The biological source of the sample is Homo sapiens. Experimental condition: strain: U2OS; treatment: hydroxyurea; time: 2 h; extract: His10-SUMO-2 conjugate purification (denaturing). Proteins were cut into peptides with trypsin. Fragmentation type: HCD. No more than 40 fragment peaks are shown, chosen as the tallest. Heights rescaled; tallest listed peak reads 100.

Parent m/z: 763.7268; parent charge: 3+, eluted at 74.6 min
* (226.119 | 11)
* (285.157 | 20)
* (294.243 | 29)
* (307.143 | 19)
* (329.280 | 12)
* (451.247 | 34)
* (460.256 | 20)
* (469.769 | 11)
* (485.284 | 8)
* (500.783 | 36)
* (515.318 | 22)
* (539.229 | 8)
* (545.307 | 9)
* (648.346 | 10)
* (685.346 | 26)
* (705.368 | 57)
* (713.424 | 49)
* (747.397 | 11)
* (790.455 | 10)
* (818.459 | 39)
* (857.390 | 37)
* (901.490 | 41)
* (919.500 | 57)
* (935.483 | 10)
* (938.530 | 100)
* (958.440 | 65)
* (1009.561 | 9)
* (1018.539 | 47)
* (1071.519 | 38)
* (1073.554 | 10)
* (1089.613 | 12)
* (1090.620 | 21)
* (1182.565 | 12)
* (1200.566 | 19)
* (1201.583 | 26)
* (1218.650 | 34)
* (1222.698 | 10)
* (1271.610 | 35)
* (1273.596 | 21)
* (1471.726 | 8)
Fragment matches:
307.143  y2
685.346  y5
857.390  y7
958.440  y8
1071.519  y9
1200.566  y10
1271.610  y11
1471.726  y13
485.284  b4
648.346  b5
705.368  b6
818.459  b7
919.500  b8
460.256  b8^2
1089.613  b10
545.307  b10^2
1218.650  b11
935.483  b17^2
1182.565  y10-H2O
901.490  b8-H2O
451.247  b8-H2O^2
500.783  b9-H2O^2
790.455  a7
Proposed peptides:
* (+43.01)-RLATYGITVAELTGDHQLC(+57.02)K (confidence 0.99)
Mods: carbamylation on the N-terminus and carbamidomethylation on C19
Formula: C98H161N29O32S
Monoisotopic mass: 2288.1583 Da
Intensity explained: 60%
Backbone bonds with an ion: 13 of 19
Protein match: U5 small nuclear ribonucleoprotein 200 kDa helicase (SNRNP200, O75643)
Location: 558-577
Taxon: Homo sapiens
Neutral mass: 2288.159 Da
Residues whose order the peaks leave open: R1-T4, G14-D15, H16-Q17, C19-K20